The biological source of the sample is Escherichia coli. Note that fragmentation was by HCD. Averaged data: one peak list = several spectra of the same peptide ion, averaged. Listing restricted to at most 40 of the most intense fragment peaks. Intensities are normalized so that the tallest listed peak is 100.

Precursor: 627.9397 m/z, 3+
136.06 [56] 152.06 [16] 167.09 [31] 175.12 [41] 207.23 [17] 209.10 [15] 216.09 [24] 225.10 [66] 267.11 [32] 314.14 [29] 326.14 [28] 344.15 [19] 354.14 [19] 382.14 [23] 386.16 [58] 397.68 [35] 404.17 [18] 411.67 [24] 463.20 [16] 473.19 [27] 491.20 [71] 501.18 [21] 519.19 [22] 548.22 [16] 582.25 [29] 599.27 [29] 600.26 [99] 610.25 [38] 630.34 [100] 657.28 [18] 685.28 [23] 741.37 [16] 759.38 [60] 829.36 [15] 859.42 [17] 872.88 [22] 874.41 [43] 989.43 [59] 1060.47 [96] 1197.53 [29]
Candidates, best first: {"HSHEH(cam)HADDEPC(cam)VVR": "65%", "HSH(cam)EHHADDEPC(cam)VVR": "20%", "HSHE(cam)HHADDEPC(cam)VVR": "10%"}
Protein: Glutamate--tRNA ligase (gltX, P04805)
Fragment assignments (first sequence):
136.06 [56](?) 152.06 [16](?) 167.09 [31](?) 175.12 [41](y1) 207.23 [17](?) 209.10 [15](HA internal) 216.09 [24](?) 225.10 [66](b2) 267.11 [32](HE internal) 314.14 [29](?) 326.14 [28](?) 344.15 [19](b3-H2O) 354.14 [19](SHE internal) 382.14 [23](?) 386.16 [58](?) 397.68 [35](?) 404.17 [18](?) 411.67 [24](b6++) 463.20 [16](a4) 473.19 [27](b4-H2O) 491.20 [71](b4) 501.18 [21](?) 519.19 [22](?) 548.22 [16](SHEH(cam) internal) 582.25 [29](y14+++) 599.27 [29](y10++) 600.26 [99](?) 610.25 [38](?) 630.34 [100](y5) 657.28 [18](a5) 685.28 [23](b5) 741.37 [16](y6-H2O) 759.38 [60](y6) 829.36 [15](y13++) 859.42 [17](?) 872.88 [22](y14++) 874.41 [43](y7) 989.43 [59](y8) 1060.47 [96](y9) 1197.53 [29](y10)